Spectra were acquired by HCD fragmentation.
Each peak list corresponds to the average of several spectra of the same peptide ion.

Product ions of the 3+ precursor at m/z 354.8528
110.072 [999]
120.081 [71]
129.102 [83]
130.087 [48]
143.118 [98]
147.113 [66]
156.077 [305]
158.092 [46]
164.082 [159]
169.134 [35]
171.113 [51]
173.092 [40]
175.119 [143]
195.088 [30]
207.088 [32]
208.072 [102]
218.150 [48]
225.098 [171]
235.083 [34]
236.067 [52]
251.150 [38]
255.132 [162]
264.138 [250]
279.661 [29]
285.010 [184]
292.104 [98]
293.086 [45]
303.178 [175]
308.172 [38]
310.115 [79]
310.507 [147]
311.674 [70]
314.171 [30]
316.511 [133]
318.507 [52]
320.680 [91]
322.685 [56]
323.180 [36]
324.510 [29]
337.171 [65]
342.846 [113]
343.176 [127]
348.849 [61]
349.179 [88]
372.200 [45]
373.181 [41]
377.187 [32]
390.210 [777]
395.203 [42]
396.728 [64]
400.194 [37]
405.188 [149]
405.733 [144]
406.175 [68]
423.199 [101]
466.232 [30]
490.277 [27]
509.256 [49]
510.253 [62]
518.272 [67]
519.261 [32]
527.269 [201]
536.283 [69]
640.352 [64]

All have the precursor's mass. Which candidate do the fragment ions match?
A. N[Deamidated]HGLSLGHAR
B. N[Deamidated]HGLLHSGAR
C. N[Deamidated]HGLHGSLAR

Answer B: N[Deamidated]HGLLHSGAR. How many b and y ions does each candidate match? 6 for A, 12 for B and 6 for C.

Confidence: 0.99
Fragment ions:
110.072 → Imm-H
143.118 → int(GL-CO)
158.092 → y1-NH3
171.113 → int(GL)
175.119 → y1
195.088 → int(HG)
225.098 → a2
235.083 → b2-H2O
236.067 → b2-NH3
251.150 → int(LH)
255.132 → y5-H2O²⁺
264.138 → y5²⁺
292.104 → b3-H2O
293.086 → b3-NH3
303.178 → y3
308.172 → int(HGL)
310.115 → b3
311.674 → y6-H2O²⁺
316.511 → y9³⁺
320.680 → y6²⁺
337.171 → b6²⁺
348.849 → parent-H2O³⁺
349.179 → parent-NH3³⁺
372.200 → y4-H2O
373.181 → y4-NH3
390.210 → y4
395.203 → a4
396.728 → y8-H2O²⁺
400.194 → b8-H2O²⁺
405.188 → b4-H2O
405.733 → y8²⁺
406.175 → b4-NH3
423.199 → b4
509.256 → y5-H2O
518.272 → b5-H2O
519.261 → b5-NH3
527.269 → y5
536.283 → b5
640.352 → y6